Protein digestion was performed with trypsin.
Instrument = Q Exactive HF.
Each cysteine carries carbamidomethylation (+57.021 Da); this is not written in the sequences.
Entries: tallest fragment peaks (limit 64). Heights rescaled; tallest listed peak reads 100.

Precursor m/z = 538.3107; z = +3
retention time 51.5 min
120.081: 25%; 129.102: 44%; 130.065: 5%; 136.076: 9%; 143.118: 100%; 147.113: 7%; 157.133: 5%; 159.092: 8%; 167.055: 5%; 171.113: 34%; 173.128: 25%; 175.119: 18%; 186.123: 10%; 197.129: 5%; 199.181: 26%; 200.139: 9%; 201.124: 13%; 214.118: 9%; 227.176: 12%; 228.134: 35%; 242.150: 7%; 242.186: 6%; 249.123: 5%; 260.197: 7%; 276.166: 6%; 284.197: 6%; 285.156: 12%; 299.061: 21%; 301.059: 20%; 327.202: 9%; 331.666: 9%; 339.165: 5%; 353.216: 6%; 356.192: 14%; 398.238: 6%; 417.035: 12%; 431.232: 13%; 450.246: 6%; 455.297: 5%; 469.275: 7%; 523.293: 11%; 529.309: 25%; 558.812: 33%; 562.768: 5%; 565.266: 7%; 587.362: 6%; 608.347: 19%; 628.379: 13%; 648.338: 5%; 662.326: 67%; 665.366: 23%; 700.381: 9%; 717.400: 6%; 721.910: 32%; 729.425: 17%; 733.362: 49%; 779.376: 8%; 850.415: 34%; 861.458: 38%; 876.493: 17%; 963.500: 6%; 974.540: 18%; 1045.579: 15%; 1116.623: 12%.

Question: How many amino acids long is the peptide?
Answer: Residue count: 16.

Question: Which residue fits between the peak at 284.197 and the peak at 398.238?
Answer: The gap comes to 114.041. The residue that fits is asparagine (N), residue mass 114.043.

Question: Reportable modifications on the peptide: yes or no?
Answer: No reportable modification.

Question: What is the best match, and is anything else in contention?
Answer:
- GILNVAAIKAPGFGER 99%

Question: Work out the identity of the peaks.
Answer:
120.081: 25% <Imm-F>; 129.102: 44% <?>; 130.065: 5% <?>; 136.076: 9% <?>; 143.118: 100% <a2+>; 147.113: 7% <?>; 157.133: 5% <?>; 159.092: 8% <?>; 167.055: 5% <?>; 171.113: 34% <b2+>; 173.128: 25% <?>; 175.119: 18% <y1+>; 186.123: 10% <internal-NV-CO>; 197.129: 5% <?>; 199.181: 26% <internal-IL-CO>; 200.139: 9% <internal-KA>; 201.124: 13% <?>; 214.118: 9% <internal-NV>; 227.176: 12% <internal-IL>; 228.134: 35% <internal-LN>; 242.150: 7% <internal-VAA>; 242.186: 6% <internal-IK>; 249.123: 5% <?>; 260.197: 7% <?>; 276.166: 6% <?>; 284.197: 6% <b3+>; 285.156: 12% <internal-NVA>; 299.061: 21% <?>; 301.059: 20% <?>; 327.202: 9% <internal-LNV>; 331.666: 9% <y6++>; 339.165: 5% <?>; 353.216: 6% <?>; 356.192: 14% <internal-NVAA>; 398.238: 6% <b4+>; 417.035: 12% <?>; 431.232: 13% <y8++>; 450.246: 6% <?>; 455.297: 5% <?>; 469.275: 7% <?>; 523.293: 11% <y10++>; 529.309: 25% <?>; 558.812: 33% <y11++>; 562.768: 5% <?>; 565.266: 7% <?>; 587.362: 6% <?>; 608.347: 19% <y12++>; 628.379: 13% <?>; 648.338: 5% <?>; 662.326: 67% <y6+>; 665.366: 23% <y13++>; 700.381: 9% <?>; 717.400: 6% <?>; 721.910: 32% <y14++>; 729.425: 17% <?>; 733.362: 49% <y7+>; 779.376: 8% <?>; 850.415: 34% <?>; 861.458: 38% <y8+>; 876.493: 17% <?>; 963.500: 6% <?>; 974.540: 18% <y9+>; 1045.579: 15% <y10+>; 1116.623: 12% <y11+>.